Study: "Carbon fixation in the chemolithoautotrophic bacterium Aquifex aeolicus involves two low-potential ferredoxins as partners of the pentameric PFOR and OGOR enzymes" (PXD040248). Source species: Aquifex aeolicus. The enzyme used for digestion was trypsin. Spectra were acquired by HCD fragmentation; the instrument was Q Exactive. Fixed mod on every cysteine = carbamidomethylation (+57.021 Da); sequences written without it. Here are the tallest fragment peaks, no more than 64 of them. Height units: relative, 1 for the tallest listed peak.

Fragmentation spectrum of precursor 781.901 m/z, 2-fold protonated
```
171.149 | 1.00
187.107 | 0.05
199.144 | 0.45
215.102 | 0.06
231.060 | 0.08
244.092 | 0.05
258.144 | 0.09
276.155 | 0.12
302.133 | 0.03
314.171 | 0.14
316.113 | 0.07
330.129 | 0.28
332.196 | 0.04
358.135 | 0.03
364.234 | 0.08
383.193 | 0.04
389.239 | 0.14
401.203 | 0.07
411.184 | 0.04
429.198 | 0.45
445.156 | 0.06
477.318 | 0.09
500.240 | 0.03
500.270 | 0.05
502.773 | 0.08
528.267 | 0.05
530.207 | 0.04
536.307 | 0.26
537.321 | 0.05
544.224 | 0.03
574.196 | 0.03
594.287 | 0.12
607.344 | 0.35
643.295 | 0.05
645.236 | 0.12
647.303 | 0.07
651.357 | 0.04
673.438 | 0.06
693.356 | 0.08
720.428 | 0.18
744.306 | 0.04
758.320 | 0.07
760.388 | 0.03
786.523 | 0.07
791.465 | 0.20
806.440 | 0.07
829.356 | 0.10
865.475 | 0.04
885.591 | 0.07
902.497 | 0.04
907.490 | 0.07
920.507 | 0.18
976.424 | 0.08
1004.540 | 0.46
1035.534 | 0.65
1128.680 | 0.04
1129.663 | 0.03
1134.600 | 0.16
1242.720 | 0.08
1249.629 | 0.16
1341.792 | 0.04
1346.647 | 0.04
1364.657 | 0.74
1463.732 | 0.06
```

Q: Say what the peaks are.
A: 276.155: y2 +EK, 389.239: y3 +I, 536.307: y4 +F, 607.344: y5 +A, 720.428: y6 +I, 791.465: y7 +A, 920.507: y8 +E, 1035.534: y9 +D, 1134.600: y10 +V, 1249.629: y11 +D, 1364.657: y12 +D, 1463.732: y13 +V, 199.144: b2 +VV, 314.171: b3 +D, 429.198: b4 +D, 528.267: b5 +V, 643.295: b6 +D, 258.144: y2-H2O, 902.497: y8-H2O, 1346.647: y12-H2O, 411.184: b4-H2O, 171.149: a2, 401.203: a4, 500.270: a5, 187.107: VD-CO internal, 215.102: VD internal, 231.060: DD internal, 316.113: DEA internal, 330.129: VDD internal, 332.196: IAF internal, 445.156: DDVD internal

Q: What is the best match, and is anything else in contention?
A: VVDDVDEAIAFIEK
Match confidence: high, 99%
Likely interfering peptide: LIHLPVIVGGENVPTLVGGEGFK, 3+, precursor 782.44. Ions: 364.234: b3, 477.318: b4, 594.287: y6, 673.438: b6, 693.356: y7, 786.523: b7, 806.440: y8, 885.591: b8, 907.490: y9, 1004.540: y10, 1128.680: b11, 1242.720: b12, 1341.792: b13